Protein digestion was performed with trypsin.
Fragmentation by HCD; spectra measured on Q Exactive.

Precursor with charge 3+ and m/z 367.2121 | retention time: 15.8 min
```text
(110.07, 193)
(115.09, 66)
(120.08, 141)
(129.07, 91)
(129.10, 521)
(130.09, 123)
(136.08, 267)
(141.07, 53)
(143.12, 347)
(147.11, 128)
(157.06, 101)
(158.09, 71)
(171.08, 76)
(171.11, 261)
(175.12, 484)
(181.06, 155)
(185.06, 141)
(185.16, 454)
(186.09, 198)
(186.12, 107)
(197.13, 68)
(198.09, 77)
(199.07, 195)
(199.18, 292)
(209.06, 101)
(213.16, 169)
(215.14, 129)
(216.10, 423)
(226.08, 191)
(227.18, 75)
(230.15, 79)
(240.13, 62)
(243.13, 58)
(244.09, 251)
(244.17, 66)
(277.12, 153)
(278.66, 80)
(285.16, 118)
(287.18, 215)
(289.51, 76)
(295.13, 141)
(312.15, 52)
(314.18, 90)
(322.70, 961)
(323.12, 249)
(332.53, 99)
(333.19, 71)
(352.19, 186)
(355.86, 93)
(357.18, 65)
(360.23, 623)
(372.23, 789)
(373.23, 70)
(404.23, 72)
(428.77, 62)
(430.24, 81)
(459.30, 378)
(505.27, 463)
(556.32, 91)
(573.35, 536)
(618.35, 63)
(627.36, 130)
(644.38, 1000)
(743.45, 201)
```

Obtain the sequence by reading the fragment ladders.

The 3+ precursor at m/z 367.2121 corresponds to a neutral mass of 1098.614 Da.

The y-ion series, read from the C-terminus, with a start of 19.018 (water plus a proton):
y1 175.12: +156.10 = R
y3 360.23: +185.11 = a gap (could be G + K, in either order)
y4 459.30: +99.07 = V
y5 573.35: +114.05 = N
y6 644.38: +71.03 = A
y7 743.45: +99.07 = V
Delta (MH+ - last y): 356.17 = a gap, not read here

b series read N-terminus first; origin at a proton (1.007):
b2 244.09: +243.08 = a gap (could be D + Q, or E + N, or G + W, in either order)
b3 357.18: +113.09 = L/I

Sequence with mass gaps: [243.08 Da]LVANV[185.11 Da]R. Any L could be I.

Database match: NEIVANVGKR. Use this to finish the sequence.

The gap of 243.08 is NE, calculated 243.086.
The gap of 185.11 is GK, calculated 185.116.
Whole peptide: calculated 1098.615 Da, measured 1098.614.

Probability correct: 99%
Fragment assignments:
* 644.38 = y6
* 322.70 = y6^2
* 372.23 = y7^2
* 360.23 = y3
* 573.35 = y5
* 175.12 = y1
* 185.16 = internal IV-CO
* 216.10 = a2
* 459.30 = y4
* 143.12 = internal VA-CO
* 171.11 = internal VA
* 244.09 = b2
* 287.18 = y5^2
* 743.45 = y7
* 186.09 = internal AN
* 226.08 = b2-H2O
* 213.16 = internal IV
* 627.36 = y6-NH3
* 215.14 = internal EI-CO
* 285.16 = internal VAN
* 186.12 = internal GK
* 556.32 = y5-NH3
* 314.18 = y6-NH3^2
* 278.66 = y5-NH3^2
* 230.15 = y4^2
* 158.09 = y1-NH3
* 357.18 = b3
* 428.77 = y8^2
* 243.13 = internal EI